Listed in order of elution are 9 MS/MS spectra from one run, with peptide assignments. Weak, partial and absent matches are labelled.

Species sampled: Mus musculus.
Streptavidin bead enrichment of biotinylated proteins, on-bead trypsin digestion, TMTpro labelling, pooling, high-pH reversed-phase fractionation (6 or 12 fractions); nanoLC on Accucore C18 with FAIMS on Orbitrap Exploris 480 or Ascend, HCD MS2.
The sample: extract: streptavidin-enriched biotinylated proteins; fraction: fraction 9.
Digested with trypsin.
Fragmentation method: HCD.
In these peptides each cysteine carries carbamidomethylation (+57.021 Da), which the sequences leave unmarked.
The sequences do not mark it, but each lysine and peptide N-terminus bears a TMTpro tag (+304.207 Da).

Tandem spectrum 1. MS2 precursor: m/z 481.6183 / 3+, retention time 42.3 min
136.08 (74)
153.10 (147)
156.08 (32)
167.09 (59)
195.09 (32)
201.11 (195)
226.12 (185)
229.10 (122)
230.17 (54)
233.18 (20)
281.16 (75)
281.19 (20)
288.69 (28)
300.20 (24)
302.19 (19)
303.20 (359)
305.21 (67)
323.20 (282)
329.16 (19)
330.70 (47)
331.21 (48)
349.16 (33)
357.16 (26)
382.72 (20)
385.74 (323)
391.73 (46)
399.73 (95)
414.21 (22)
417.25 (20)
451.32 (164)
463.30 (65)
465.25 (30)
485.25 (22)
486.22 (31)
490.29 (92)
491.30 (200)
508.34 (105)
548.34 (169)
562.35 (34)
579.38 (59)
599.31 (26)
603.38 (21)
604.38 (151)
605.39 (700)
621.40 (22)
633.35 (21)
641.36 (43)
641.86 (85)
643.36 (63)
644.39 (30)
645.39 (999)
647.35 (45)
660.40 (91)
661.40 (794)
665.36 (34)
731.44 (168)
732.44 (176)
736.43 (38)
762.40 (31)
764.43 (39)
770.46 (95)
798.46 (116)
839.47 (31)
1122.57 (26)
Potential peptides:
1. WLGHPD[Dehydrated]K | 0.90
Error: +0.2 ppm
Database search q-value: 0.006
Protein match: Myelin proteolipid protein (Plp1, P60202)
Residues: 145-151
Taxon: Mus musculus
Order taken from the database: none
Assigned peaks: 167.09 GH-CO internal, 195.09 GH internal, 305.21 intact tag, 323.20 y3++, 382.72 y4-H2O++, 391.73 y4++, 399.73 b4++, 451.32 y1, 463.30 a1, 491.30 b1, 548.34 y2, 604.38 b2, 645.39 y3, 661.40 b3, 770.46 a4, 798.46 b4, 839.47 y5

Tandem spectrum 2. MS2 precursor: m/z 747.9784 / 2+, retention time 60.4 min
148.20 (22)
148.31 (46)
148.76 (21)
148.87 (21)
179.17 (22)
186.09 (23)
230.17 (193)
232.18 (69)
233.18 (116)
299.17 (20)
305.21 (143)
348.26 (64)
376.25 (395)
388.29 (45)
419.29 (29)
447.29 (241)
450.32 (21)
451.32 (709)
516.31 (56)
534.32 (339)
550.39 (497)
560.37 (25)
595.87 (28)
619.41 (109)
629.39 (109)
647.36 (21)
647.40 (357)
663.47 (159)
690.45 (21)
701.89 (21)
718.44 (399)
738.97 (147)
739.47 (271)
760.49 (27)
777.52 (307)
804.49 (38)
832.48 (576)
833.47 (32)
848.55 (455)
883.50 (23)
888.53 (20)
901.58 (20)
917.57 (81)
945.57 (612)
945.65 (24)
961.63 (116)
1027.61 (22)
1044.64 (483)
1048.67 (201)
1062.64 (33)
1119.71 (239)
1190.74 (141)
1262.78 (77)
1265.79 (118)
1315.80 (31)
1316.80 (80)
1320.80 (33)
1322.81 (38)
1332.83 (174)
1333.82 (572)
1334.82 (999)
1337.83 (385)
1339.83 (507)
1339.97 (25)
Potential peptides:
1. AASIANIVK | 0.99
Error: -0.3 ppm
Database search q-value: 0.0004
Protein match: T-complex protein 1 subunit alpha (Tcp1, P11983)
Residues: 25-33
Taxon: Mus musculus
Peptide ends: one end was not made by the enzyme
Order taken from the database: none
Assigned peaks: 186.09 AN internal, 299.17 IAN internal, 305.21 intact tag, 348.26 a1, 376.25 b1, 419.29 a2, 447.29 b2, 451.32 y1, 516.31 b3-H2O, 534.32 b3, 550.39 y2, 619.41 a4, 629.39 b4-H2O, 647.40 b4, 663.47 y3, 690.45 a5, 718.44 b5, 738.97 prec-H2O++, 739.47 prec-NH3++, 760.49 y4-NH3, 777.52 y4, 804.49 a6, 832.48 b6, 848.55 y5, 917.57 a7, 945.57 b7, 961.63 y6, 1027.61 b8-NH3, 1044.64 b8, 1048.67 y7, 1119.71 y8

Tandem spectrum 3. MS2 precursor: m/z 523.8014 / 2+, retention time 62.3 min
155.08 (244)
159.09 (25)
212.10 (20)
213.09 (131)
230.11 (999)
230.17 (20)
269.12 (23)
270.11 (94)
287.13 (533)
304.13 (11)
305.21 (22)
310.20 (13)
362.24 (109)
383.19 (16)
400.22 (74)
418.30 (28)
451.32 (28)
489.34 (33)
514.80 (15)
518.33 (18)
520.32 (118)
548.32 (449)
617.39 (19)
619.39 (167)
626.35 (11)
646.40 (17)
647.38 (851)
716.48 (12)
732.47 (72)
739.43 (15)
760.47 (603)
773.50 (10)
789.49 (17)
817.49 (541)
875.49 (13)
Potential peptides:
1. GWVLGPN | 0.98
Error: +0.1 ppm
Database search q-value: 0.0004
Protein match: 26S proteasome non-ATPase regulatory subunit 8 (Psmd8, Q9CX56)
Residues: 310-316
Taxon: Mus musculus
Peptide ends: one end was not made by the enzyme
Order taken from the database: P6-N7
Assigned peaks: 155.08 GP internal, 159.09 imm. W, 212.10 y2-H2O, 213.09 y2-NH3, 230.11 y2, 269.12 y3-H2O, 270.11 y3-NH3, 287.13 y3, 305.21 intact tag, 362.24 b1, 383.19 y4-NH3, 400.22 y4, 514.80 prec-H2O++, 520.32 a2, 548.32 b2, 619.39 a3, 647.38 b3, 732.47 a4, 760.47 b4, 789.49 a5, 817.49 b5

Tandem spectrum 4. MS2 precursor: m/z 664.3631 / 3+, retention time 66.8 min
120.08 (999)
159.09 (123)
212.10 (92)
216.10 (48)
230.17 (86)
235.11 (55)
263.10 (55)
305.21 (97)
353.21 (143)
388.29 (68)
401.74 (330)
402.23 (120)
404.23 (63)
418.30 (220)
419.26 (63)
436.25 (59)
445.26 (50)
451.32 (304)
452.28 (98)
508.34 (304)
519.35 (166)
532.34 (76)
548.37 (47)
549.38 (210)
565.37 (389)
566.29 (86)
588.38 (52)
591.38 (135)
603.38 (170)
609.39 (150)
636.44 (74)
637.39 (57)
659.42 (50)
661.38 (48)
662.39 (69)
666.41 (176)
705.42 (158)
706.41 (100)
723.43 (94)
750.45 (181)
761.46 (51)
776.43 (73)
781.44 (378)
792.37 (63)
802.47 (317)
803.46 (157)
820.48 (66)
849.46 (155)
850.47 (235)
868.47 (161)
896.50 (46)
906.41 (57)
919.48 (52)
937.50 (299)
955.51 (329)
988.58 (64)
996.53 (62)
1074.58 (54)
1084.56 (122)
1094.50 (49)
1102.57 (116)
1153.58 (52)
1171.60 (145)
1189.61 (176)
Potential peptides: unknown

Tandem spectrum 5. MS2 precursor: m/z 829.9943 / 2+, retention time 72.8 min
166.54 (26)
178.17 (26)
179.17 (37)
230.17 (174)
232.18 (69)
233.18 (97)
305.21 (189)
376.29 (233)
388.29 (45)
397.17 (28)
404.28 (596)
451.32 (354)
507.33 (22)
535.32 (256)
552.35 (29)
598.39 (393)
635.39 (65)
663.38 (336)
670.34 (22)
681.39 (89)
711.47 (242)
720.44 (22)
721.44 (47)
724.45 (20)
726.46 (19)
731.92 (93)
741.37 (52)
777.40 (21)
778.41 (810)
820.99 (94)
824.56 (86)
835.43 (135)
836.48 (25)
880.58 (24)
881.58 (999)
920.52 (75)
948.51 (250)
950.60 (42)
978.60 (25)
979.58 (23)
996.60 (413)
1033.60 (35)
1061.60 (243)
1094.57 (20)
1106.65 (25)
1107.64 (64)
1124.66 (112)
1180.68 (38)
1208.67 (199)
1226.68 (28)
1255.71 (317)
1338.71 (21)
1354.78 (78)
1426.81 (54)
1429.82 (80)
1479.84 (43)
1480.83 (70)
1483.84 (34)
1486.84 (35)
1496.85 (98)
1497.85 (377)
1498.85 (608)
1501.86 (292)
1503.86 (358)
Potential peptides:
1. VMQN[Deamidated]GLLFK | 0.99
Error: +1.1 ppm
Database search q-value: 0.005
Protein match: Glycerol-3-phosphate dehydrogenase 1-like protein (Gpd1l, Q3ULJ0)
Residues: 172-180
Taxon: Mus musculus
Order taken from the database: none
Assigned peaks: 305.21 intact tag, 376.29 a1, 404.28 b1, 451.32 y1, 507.33 a2, 535.32 b2, 598.39 y2, 635.39 a3, 663.38 b3, 711.47 y3, 778.41 b4, 820.99 prec-H2O++, 824.56 y4, 835.43 b5, 881.58 y5, 920.52 a6, 948.51 b6, 979.58 y6-NH3, 996.60 y6, 1033.60 a7, 1061.60 b7, 1107.64 y7-NH3, 1124.66 y7, 1180.68 a8, 1208.67 b8, 1255.71 y8

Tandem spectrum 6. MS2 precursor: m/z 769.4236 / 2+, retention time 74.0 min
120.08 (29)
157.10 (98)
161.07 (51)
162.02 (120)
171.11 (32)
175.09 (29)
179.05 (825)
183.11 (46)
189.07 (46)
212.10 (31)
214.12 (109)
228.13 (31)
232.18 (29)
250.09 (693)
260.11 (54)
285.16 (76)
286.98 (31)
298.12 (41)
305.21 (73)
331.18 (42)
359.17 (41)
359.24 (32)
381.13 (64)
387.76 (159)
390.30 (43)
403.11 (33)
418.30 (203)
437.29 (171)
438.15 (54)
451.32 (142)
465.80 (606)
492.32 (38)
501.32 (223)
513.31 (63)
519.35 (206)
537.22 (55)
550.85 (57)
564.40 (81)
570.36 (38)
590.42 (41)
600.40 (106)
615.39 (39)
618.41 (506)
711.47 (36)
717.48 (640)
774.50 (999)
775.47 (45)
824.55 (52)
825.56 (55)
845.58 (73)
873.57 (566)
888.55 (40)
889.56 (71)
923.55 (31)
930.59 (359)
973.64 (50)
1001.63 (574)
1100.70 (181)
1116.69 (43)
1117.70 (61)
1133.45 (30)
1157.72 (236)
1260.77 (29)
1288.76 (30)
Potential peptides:
1. ITVVGVGAVGMAC | 0.99
Error: -0.1 ppm
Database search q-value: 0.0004
Protein match: L-lactate dehydrogenase A chain (Ldha, P06151)
Residues: 23-35
Taxon: Mus musculus
Peptide ends: one end was not made by the enzyme
Order taken from the database: none
Assigned peaks: 157.10 VG internal, 161.07 GM-CO internal, 171.11 AV internal, 179.05 y1, 189.07 GM internal, 214.12 GVG internal, 228.13 VGA internal, 250.09 y2, 260.11 GMA internal, 285.16 GVGA internal, 305.21 intact tag, 359.17 AVGM internal, 381.13 y3, 390.30 a1, 418.30 b1, 438.15 y4, 519.35 b2, 537.22 y5, 590.42 a3, 600.40 b3-H2O, 618.41 b3, 717.48 b4, 774.50 b5, 845.58 a6, 873.57 b6, 930.59 b7, 973.64 a8, 1001.63 b8, 1100.70 b9, 1157.72 b10, 1260.77 a11, 1288.76 b11

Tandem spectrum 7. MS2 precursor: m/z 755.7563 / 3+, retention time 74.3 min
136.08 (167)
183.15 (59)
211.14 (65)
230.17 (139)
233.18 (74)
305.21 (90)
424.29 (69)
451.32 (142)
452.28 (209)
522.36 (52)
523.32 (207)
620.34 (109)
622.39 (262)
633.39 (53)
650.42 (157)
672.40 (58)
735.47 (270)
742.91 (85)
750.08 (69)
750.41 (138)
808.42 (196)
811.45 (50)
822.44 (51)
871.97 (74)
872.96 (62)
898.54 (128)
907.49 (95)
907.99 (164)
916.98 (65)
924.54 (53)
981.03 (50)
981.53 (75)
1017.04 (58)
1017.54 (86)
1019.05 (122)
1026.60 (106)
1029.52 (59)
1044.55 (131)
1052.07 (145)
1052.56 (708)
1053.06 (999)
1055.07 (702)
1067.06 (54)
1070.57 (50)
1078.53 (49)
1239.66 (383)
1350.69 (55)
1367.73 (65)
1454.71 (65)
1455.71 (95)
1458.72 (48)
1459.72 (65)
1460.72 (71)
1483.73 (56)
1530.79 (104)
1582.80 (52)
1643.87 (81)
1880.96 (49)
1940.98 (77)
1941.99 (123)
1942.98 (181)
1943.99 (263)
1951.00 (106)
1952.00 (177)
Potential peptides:
1. FAVLYQPLAGNDQAK and a sodium ion in place of a proton (+21.982 Da), position not fixed by the fragments | 0.90
Protein match: Receptor-type tyrosine-protein phosphatase zeta (Ptprz1, B9EKR1)
Residues: 346-360
Taxon: Mus musculus
Assigned peaks: 136.08 imm. Y, 305.21 intact tag, 424.29 a1, 451.32 y1, 452.28 b1, 522.36 y2, 523.32 b2, 620.34 y9++, 622.39 b3, 633.39 y3-NH3, 650.42 y3, 735.47 b4, 750.08 prec-NH3+++, 750.41 prec-NH3+++ iso1, 822.44 y12++, 871.97 y13++, 898.54 b5, 907.49 y14++, 907.99 y14++ iso1, 1026.60 b6, 1029.52 y7, 1239.66 y9, 1350.69 y10-NH3, 1367.73 y10, 1530.79 y11, 1643.87 y12

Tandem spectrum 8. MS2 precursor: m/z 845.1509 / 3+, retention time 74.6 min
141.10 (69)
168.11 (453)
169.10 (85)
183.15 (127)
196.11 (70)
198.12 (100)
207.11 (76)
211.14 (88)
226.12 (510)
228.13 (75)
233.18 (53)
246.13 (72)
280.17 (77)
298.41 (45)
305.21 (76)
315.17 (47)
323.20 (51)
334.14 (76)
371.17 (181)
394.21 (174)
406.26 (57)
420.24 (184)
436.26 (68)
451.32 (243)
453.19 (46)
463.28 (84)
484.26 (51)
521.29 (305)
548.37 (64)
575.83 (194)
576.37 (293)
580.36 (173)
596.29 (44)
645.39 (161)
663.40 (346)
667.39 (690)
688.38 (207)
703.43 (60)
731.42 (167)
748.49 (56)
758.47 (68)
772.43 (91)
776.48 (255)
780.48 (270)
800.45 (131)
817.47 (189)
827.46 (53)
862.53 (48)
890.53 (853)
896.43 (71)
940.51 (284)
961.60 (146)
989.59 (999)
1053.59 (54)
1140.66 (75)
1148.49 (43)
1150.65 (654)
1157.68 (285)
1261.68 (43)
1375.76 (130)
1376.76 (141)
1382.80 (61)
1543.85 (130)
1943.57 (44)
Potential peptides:
1. TGISLNVPAPQPLCISEK picked at isotope +1 | 0.99
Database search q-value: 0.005
Protein match: Ral GTPase-activating protein subunit alpha-1 (Ralgapa1, Q6GYP7)
Residues: 1698-1715
Taxon: Mus musculus
Order taken from the database: P8-A9, P10-Q11
Assigned peaks: 141.10 PA-CO internal, 169.10 PA internal, 183.15 PL-CO internal, 198.12 PQ-CO internal, 211.14 PL internal, 226.12 PQ internal, 228.13 LN internal, 305.21 intact tag, 315.17 SLN internal, 371.17 PLC internal, 394.21 PAPQ internal, 406.26 b1, 436.26 PQPL internal, 451.32 y1, 463.28 b2, 484.26 PLCI internal, 548.37 a3, 575.83 y7++, 576.37 b3, 580.36 y2, 596.29 PQPLC internal, 645.39 b4-H2O, 663.40 b4, 667.39 y3, 688.38 y9++, 748.49 a5, 758.47 b5-H2O, 772.43 y11++, 776.48 b5, 780.48 y4, 862.53 a6, 890.53 b6, 940.51 y5, 961.60 a7, 989.59 b7, 1053.59 y6, 1140.66 b9-NH3, 1150.65 y7, 1157.68 b9, 1261.68 y8-NH3, 1375.76 y9, 1376.76 y9 iso1, 1382.80 b11, 1543.85 y11

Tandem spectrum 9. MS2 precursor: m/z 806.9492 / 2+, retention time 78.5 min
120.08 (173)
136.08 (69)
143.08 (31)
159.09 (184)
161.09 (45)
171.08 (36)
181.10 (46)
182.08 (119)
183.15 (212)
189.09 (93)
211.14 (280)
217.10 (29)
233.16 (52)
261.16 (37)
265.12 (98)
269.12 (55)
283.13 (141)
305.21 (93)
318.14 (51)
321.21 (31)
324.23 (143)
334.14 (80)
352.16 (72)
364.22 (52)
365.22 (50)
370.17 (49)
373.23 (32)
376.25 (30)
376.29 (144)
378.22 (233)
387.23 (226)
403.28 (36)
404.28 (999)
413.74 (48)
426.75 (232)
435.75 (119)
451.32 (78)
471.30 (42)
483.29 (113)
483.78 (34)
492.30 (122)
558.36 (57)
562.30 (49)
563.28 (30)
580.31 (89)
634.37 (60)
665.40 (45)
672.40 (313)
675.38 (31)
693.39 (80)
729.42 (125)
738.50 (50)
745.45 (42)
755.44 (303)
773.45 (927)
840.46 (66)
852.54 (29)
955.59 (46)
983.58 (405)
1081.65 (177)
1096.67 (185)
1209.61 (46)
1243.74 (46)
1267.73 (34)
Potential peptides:
1. VPGNTPLLFSTY | 0.99
Error: +0.3 ppm
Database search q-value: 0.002
Protein match: Cholesterol 24-hydroxylase (Cyp46a1, Q9WVK8)
Residues: 385-396
Taxon: Mus musculus
Peptide ends: one end was not made by the enzyme
Order taken from the database: P2-G3, P6-L7
Assigned peaks: 120.08 imm. F, 136.08 imm. Y, 161.09 ST-CO internal, 171.08 ST-H2O internal, 182.08 y1, 183.15 PL-CO internal, 189.09 ST internal, 211.14 PL internal, 233.16 LF-CO internal, 261.16 LF internal, 265.12 y2-H2O, 269.12 PGN internal, 283.13 y2, 305.21 intact tag, 324.23 PLL internal, 370.17 PGNT internal, 376.29 a1, 404.28 b1, 471.30 PLLF internal, 558.36 b3, 580.31 PGNTPL internal, 672.40 b4, 745.45 a5, 755.44 b5-H2O, 773.45 b5, 840.46 y7, 955.59 a7, 983.58 b7, 1096.67 b8, 1209.61 y11, 1243.74 b9